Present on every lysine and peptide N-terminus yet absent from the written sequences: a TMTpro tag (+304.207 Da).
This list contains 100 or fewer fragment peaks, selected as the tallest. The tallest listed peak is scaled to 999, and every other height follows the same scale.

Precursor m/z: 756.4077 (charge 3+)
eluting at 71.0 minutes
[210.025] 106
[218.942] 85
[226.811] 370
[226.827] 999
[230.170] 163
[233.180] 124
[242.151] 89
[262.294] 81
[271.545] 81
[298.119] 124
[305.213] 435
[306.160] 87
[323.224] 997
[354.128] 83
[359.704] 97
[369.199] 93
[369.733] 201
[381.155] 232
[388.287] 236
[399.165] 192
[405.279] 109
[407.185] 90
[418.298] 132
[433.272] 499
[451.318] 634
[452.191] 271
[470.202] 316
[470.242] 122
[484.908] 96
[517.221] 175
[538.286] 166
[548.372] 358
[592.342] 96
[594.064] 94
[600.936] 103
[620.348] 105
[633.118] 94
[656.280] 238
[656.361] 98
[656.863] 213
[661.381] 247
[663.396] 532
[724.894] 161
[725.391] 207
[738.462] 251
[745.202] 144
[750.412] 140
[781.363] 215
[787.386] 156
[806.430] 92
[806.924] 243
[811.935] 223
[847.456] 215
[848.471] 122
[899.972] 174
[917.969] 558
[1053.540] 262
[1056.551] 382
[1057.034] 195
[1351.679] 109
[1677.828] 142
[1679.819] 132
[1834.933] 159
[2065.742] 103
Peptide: QPDLNWENLDMRK
How sure: fairly confident, 85%
PTMs: only the fixed ones; Molecular formula: C87[13C]14H161N23[15N]4O29S; Bond coverage: 4 of 12; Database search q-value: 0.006; From protein: Alpha-amylase (malA, Q6MKU9); Organism: Bdellovibrio bacteriovorus
What each peak is: 451.318 y1 +K | 738.462 y3 +MR | 369.733 y3²⁺ | 811.935 y10²⁺ | 1834.933 y12 +PD | 917.969 y12²⁺ | 433.272 b1 +Q | 405.279 a1 | 305.213 tag ion

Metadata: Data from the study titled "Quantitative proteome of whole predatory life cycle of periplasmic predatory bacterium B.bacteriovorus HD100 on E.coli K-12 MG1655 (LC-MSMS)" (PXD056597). The sample comes from Bdellovibrio bacteriovorus HD100. Protease for the digest: trypsin. The instrument used was Orbitrap Fusion Lumos.